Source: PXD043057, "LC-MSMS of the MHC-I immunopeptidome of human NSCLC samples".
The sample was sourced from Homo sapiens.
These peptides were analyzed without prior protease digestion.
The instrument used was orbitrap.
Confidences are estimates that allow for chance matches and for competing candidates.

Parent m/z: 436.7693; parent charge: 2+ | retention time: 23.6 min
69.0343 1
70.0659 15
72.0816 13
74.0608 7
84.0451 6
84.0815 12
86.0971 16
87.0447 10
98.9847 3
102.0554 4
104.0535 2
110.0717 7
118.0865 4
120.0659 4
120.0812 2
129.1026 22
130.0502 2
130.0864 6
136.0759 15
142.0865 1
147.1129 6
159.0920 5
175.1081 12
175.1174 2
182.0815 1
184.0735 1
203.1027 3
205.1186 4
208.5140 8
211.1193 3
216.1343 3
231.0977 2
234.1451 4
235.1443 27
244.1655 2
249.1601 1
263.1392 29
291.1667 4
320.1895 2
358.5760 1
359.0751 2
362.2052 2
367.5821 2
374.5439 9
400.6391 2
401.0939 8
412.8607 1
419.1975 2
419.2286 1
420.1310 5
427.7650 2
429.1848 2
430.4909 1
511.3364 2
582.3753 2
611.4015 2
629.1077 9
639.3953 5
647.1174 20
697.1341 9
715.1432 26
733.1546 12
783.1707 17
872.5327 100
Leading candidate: ARIGIAGSK
How sure: 90%
Modified residues: none | Chemical formula: C37H69N13O11 | Calculated mass: 871.5240 Da | Bond coverage: 4 of 8 | Protein match: Nuclear factor of activated T-cells 5 (NFAT5, O94916) | Protein's organism: Homo sapiens | Residues whose order the peaks leave open: A1-I5
Assignments: {"y1 +K": 147.1129, "y2 +S": 234.1451, "y3 +G": 291.1667, "y4 +A": 362.2052, "b5": 511.3364, "b6 +A": 582.3753, "b7 +G": 639.3953, "y1-H2O": 129.1026, "y1-NH3": 130.0864, "y2-H2O": 216.1343, "b2-NH3": 211.1193, "a7": 611.4015, "prec-H2O++": 427.7650, "prec": 872.5327, "K-NH3 immonium": 84.0815, "L/I immonium": 86.0971}